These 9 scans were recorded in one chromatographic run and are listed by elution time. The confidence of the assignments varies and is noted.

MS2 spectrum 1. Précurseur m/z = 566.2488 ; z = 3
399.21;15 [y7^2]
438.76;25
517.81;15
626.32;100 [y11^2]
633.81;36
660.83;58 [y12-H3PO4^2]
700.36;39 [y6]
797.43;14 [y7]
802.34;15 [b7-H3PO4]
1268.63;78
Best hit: DYS(+79.97)PSRNPPEVEAR (confidence 0.90)
Elemental formula: C68H106N21O28P
Bond coverage: 3 of 13
From protein: Fibrosin-1-like protein (FBRSL1, Q9HCM7)
Residues: 1032-1045

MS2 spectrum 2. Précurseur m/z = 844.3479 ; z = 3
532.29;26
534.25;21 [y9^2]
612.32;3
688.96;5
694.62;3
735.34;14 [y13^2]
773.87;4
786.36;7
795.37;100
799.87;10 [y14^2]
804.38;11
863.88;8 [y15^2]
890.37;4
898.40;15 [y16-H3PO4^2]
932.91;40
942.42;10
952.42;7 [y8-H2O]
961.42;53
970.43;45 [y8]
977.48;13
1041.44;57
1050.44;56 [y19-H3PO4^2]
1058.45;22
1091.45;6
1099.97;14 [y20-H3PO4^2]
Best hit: FSVC(+57.02)GSS(+79.97)QESDSLPNSAHDRDR (confidence 0.80); else FSVC(+57.02)GS(+79.97)SQESDSLPNSAHDRDR (confidence 0.05)
Positional isomers that this scan does not fully resolve.
From protein: Fidgetin-like protein 1 (FIGNL1, Q6PIW4)
Residues: 151-172

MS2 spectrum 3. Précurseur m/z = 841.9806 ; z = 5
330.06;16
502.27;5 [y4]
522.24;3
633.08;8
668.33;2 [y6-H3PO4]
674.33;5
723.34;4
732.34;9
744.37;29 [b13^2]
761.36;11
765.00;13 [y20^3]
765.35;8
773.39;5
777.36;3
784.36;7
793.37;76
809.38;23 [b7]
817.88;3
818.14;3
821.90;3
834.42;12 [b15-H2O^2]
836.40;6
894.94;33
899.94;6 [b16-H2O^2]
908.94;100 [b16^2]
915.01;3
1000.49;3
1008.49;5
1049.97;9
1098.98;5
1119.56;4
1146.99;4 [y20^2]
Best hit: SPRPQQDPARPQEPTMPPPETPSEGRQPS(+79.97)PSPS(+79.97)PTER (confidence 0.10); else SPRPQQDPARPQEPTMPPPET(+79.97)PSEGRQPS(+79.97)PSPSPTER (confidence 0.10); else SPRPQQDPARPQEPTMPPPETPSEGRQPSPS(+79.97)PS(+79.97)PTER (confidence 0.10); else SPRPQQDPARPQEPTMPPPET(+79.97)PSEGRQPSPSPS(+79.97)PTER (confidence 0.10); else anything else (confidence 0.60)
Positional isomers that this scan does not fully resolve.

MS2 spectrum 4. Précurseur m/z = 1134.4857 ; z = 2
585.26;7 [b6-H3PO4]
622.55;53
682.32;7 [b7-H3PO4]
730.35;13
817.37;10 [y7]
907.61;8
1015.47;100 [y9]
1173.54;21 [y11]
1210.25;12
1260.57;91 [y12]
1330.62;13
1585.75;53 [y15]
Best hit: S(+79.97)LSNSNPDISGTPTSPDDEVR (confidence 0.35); else SLS(+79.97)NSNPDISGTPTSPDDEVR (confidence 0.25); else SLSNS(+79.97)NPDISGTPTSPDDEVR (confidence 0.25)
Positional isomers that this scan does not fully resolve.
From protein: Dedicator of cytokinesis protein 7 (DOCK7, Q96N67)
Residues: 896-916

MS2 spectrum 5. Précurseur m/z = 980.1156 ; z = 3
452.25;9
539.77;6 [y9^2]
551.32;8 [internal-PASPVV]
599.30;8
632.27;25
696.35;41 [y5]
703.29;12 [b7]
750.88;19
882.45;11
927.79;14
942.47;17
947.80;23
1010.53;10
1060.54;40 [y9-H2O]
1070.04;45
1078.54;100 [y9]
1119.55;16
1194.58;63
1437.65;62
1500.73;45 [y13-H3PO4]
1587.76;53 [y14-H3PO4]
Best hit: TSADAQEPASPVVSPQQS(+79.97)PPTSPHTWR (confidence 0.60); else anything else (confidence 0.40)

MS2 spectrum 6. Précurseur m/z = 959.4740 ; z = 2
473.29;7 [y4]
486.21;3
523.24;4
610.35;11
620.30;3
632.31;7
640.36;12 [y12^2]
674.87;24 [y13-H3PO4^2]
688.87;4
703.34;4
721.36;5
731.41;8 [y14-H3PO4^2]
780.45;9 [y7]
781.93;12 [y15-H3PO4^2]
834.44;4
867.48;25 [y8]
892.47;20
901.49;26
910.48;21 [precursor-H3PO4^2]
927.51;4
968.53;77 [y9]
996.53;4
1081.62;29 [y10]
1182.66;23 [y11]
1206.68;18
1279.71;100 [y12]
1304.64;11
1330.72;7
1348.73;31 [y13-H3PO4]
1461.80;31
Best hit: EQTLS(+79.97)PTITSGLHNIAR (confidence 0.99)
Elemental formula: C78H133N24O30P
Bond coverage: 7 of 16
From protein: Protein transport protein Sec31A (SEC31A, O94979)
Residues: 1159-1175

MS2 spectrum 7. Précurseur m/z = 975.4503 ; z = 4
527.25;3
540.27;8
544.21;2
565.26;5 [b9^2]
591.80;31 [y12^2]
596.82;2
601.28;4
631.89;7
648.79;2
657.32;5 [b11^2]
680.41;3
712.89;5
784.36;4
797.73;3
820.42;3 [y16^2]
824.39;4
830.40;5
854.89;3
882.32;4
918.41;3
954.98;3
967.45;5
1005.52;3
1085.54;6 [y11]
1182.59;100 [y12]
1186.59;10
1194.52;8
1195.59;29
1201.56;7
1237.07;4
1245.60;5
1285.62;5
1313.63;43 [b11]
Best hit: KHNLFEDNMALPSES(+79.97)VS(+79.97)SLTDLKPPTGSNQASPAR (confidence 0.10); else KHNLFEDNMALPSES(+79.97)VSS(+79.97)LTDLKPPTGSNQASPAR (confidence 0.10); else KHNLFEDNMALPS(+79.97)ESVS(+79.97)SLTDLKPPTGSNQASPAR (confidence 0.10); else KHNLFEDNMALPS(+79.97)ESVSS(+79.97)LTDLKPPTGSNQASPAR (confidence 0.10); else anything else (confidence 0.60)
Positional isomers that this scan does not fully resolve.

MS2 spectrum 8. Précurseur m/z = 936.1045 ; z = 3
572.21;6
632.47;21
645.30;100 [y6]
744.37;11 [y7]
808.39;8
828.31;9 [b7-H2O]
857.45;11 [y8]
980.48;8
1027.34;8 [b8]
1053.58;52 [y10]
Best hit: ADTQDEWT(+79.97)PGTAVLTSPVLVPGC(+57.02)PSK (confidence 0.20); else ADTQDEWTPGTAVLTS(+79.97)PVLVPGC(+57.02)PSK (confidence 0.20); else ADT(+79.97)QDEWTPGTAVLTSPVLVPGC(+57.02)PSK (confidence 0.10); else anything else (confidence 0.50)
Positional isomers that this scan does not fully resolve.

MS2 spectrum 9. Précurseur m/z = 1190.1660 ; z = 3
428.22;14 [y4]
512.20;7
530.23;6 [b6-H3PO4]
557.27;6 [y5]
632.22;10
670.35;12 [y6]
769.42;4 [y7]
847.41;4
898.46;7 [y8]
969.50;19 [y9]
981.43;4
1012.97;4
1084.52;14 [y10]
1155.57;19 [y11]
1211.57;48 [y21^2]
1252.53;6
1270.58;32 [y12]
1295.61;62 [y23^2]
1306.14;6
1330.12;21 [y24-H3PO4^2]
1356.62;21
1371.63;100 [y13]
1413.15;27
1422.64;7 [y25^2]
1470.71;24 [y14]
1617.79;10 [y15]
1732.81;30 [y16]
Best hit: ATSSS(+79.97)NPSS(+79.97)PAPDWYKDFVTDADAEVLEHSGK (confidence 0.25); else ATSS(+79.97)SNPSS(+79.97)PAPDWYKDFVTDADAEVLEHSGK (confidence 0.20); else ATS(+79.97)SSNPSS(+79.97)PAPDWYKDFVTDADAEVLEHSGK (confidence 0.20); else AT(+79.97)SSSNPSS(+79.97)PAPDWYKDFVTDADAEVLEHSGK (confidence 0.15); else anything else (confidence 0.20)
Positional isomers that this scan does not fully resolve.
From protein: Transcriptional regulator ATRX (ATRX, P46100)
Residues: 1988-2019

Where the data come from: The sample is from Homo sapiens. Conditions of this sample: strain: HL-60; material: acute myeloid leukaemia cell line cells; health: acute myeloid leukaemia; treatment: cytarabine; dose: 2 µM; time: 6 h; extract: phosphopeptide enrichment (TiO2). The protein sample was treated with trypsin for digestion. The mass spectrometer used for acquisition was Q Exactive.